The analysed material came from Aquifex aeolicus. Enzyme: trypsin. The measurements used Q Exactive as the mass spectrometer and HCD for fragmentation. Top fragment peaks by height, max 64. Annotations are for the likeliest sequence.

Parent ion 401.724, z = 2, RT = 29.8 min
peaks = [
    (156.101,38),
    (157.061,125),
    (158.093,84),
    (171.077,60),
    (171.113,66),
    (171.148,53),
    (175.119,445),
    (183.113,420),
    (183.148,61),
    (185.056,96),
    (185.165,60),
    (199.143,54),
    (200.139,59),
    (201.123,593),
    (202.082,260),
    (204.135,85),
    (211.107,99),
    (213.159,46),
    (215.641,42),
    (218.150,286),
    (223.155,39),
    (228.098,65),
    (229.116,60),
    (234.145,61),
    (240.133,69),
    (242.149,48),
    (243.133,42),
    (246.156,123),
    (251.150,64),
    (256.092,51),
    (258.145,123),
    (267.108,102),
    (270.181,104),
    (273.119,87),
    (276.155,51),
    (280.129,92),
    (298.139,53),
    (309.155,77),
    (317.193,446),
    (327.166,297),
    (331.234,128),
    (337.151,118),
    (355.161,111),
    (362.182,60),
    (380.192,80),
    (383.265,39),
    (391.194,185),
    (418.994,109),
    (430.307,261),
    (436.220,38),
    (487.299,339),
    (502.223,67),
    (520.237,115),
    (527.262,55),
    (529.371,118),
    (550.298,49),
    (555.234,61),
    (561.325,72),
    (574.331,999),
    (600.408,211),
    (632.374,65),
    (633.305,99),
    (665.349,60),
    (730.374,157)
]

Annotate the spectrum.
175.119,y1
246.156,y2
317.193,y3
215.641,y4^2
487.299,y5
574.331,y6
229.116,b2
158.093,y1-NH3
211.107,b2-H2O
298.139,b3-H2O
355.161,b4-H2O
201.123,a2
240.133,int SGL-H2O
242.149,int GLA
258.145,int SGL

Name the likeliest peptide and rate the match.
EVSGLAAR
Confidence: very strong, 99%

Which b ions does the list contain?
b2.

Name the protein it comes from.
Putative L-lysine 2,3-aminomutase aq_1632 (aq_1632, O67554), residues 299 to 306.